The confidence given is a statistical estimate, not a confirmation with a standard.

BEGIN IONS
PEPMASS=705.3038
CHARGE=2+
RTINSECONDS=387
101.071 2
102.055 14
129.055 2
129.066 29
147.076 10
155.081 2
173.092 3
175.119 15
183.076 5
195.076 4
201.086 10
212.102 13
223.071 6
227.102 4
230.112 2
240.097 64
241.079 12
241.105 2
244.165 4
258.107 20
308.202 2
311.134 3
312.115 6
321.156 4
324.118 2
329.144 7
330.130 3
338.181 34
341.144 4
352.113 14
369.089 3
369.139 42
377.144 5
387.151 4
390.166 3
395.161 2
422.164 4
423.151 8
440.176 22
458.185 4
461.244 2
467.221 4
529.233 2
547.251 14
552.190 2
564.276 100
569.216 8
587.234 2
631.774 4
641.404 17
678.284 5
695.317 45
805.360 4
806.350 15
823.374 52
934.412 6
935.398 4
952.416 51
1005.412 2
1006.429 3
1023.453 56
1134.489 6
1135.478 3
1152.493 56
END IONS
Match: EQEAEQMPEYR
Match probability: 99%
Modified residues: none
Monoisotopic mass: 1408.5929 Da
Share of listed intensity explained: 83%
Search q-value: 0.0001
Precursor neutral mass: 1408.593 Da
Residues whose order the peaks leave open: E1-Q2
Fragment ions: {"y1": 175.12, "y2": 338.18, "y3": 467.22, "y4": 564.28, "y5": 695.32, "y6": 823.37, "y7": 952.42, "y8": 1023.45, "y9": 1152.49, "b2": 258.11, "b3": 387.15, "b4": 458.19, "b5": 587.23, "y2-NH3": 321.16, "y4-NH3": 547.25, "y5-NH3": 678.28, "y6-H2O": 805.36, "y6-NH3": 806.35, "y7-H2O": 934.41, "y7-NH3": 935.40, "y8-NH3": 1006.43, "y9-H2O": 1134.49, "y9-NH3": 1135.48, "y10-H2O++": 631.77, "b2-H2O": 240.10, "b2-NH3": 241.08, "b3-H2O": 369.14, "b4-H2O": 440.18, "b5-H2O": 569.22, "a1": 102.06, "a2": 230.11, "internal EA-CO": 173.09, "internal EA-H2O": 183.08, "internal EA": 201.09, "internal PE": 227.10, "internal QEA-H2O": 311.13, "internal QEA": 329.14, "internal EAE": 330.13, "internal PEY": 390.17, "imm Q": 101.07}

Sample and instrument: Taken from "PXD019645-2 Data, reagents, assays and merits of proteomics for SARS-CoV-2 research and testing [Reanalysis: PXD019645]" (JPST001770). Proteolysis: trypsin. MS instrument: Orbitrap Fusion Lumos.